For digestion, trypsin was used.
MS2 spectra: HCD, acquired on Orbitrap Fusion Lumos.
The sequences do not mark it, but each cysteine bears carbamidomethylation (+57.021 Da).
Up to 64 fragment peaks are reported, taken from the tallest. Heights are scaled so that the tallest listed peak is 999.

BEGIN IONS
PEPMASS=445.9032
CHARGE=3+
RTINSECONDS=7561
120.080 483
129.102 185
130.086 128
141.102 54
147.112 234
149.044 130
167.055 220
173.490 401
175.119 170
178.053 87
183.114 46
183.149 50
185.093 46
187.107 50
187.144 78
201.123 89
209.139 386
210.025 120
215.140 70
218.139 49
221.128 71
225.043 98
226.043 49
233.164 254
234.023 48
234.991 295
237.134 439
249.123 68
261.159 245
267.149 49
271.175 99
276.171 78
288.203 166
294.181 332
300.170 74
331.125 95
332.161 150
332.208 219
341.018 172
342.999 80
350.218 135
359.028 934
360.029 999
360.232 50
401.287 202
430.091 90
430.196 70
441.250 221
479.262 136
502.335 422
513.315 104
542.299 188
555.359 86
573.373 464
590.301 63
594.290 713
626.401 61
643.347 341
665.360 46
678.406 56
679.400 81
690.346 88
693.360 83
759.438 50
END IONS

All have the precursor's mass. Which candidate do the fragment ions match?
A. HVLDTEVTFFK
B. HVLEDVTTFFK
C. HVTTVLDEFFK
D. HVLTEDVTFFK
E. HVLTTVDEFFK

Option: B; peptide: HVLEDVTTFFK. Per candidate, the matched b and y ions number 7 for A, 11 for B, 5 for C, 7 for D and 6 for E.

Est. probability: 0.99
Ions assigned: y1 147.112, y2 294.181, y3 441.250, y3²⁺ 221.128, y4 542.299, y5 643.347, b2 237.134, b3 350.218, b4 479.262, b5 594.290, b6 693.360, y1-H2O 129.102, y1-NH3 130.086, y2-H2O 276.171, b3-H2O 332.208, a2 209.139, a6 665.360, F immonium 120.080